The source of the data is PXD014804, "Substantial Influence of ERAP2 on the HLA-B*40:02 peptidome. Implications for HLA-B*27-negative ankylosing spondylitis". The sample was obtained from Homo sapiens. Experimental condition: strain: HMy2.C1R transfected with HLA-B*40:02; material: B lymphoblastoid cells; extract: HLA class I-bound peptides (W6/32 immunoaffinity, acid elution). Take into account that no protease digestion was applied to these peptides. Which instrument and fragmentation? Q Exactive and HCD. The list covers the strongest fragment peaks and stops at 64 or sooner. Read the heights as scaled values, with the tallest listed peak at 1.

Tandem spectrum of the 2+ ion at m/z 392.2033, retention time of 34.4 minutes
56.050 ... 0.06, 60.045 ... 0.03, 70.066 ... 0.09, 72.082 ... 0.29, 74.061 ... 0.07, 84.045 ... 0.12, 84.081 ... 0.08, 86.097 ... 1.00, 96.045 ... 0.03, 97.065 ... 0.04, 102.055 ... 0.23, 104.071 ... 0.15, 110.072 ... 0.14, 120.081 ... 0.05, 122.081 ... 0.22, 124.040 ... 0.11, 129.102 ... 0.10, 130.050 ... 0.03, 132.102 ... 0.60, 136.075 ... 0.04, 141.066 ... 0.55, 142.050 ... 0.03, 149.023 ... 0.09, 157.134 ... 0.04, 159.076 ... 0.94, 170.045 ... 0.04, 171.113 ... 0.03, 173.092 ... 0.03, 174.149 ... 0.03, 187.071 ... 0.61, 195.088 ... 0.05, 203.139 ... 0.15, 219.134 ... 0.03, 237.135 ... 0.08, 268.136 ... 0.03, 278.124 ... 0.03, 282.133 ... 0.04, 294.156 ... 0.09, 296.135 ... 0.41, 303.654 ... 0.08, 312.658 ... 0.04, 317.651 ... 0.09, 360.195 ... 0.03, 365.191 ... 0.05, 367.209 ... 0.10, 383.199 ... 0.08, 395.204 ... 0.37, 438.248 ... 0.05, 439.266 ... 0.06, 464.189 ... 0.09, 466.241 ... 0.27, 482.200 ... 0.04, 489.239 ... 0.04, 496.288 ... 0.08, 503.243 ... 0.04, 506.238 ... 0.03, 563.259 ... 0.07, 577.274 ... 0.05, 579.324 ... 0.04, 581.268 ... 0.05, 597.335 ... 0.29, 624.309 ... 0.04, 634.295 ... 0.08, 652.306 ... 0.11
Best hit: GETGHVAI
Certainty: confident
Competing matches: none
Formula: C33H54N10O12 | Error: -0.3 ppm | Bonds covered: 6 of 7 | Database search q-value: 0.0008 | Neutral mass: 782.392 Da | Order not shown by the fragments: G1-E2
What each peak is: 132.102 = y1, 203.139 = y2, 439.266 = y4, 496.288 = y5, 597.335 = y6, 187.071 = b2, 482.200 = b5, 581.268 = b6, 652.306 = b7, 579.324 = y6-H2O, 464.189 = b5-H2O, 563.259 = b6-H2O, 282.133 = b6-H2O(2+), 634.295 = b7-H2O, 317.651 = b7-H2O(2+), 159.076 = a2, 624.309 = a7, 383.199 = prec-H2O(2+), 171.113 = internal VA, 195.088 = internal GH, 237.135 = internal HV, 278.124 = internal TGH-H2O, 294.156 = internal GHV, 296.135 = internal TGH, 365.191 = internal GHVA, 395.204 = internal TGHV, 72.082 = immonium V, 74.061 = immonium T, 84.045 = immonium E-H2O, 86.097 = immonium L/I, 102.055 = immonium E, 110.072 = immonium H